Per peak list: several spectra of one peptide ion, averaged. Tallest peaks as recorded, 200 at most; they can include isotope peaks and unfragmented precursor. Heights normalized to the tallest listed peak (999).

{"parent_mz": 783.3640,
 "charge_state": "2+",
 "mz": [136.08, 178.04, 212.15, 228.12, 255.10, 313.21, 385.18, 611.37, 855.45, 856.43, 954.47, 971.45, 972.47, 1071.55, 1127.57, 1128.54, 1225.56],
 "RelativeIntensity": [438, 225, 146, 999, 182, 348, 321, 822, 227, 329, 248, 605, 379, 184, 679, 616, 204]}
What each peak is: 228.12 [b3] | 611.37 [y5] | 1127.57 [y11-H3PO4] | 971.45 [y9-H3PO4] | 972.47 [y9-H3PO4 isotope] | 313.21 [a4] | 856.43 [y8-H3PO4] | 954.47 [y8] | 855.45 [y7] | 1225.56 [y11] | 255.10 [y2-NH3]
Candidate peptides:
* GIGIGVDVDET[+79.9663]ASPR, probability 60%
* GIGIGVDVDETAS[+79.9663]PR, probability 30%
The doubt is over which residue is modified.
Protein match: DIMBOA UDP-glucosyltransferase BX9 (BX9, B4G072) | Protein positions: 435-449

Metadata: The sample comes from Zea mays. Fragmentation method: HCD. Fragment tolerance: 0.5 m/z.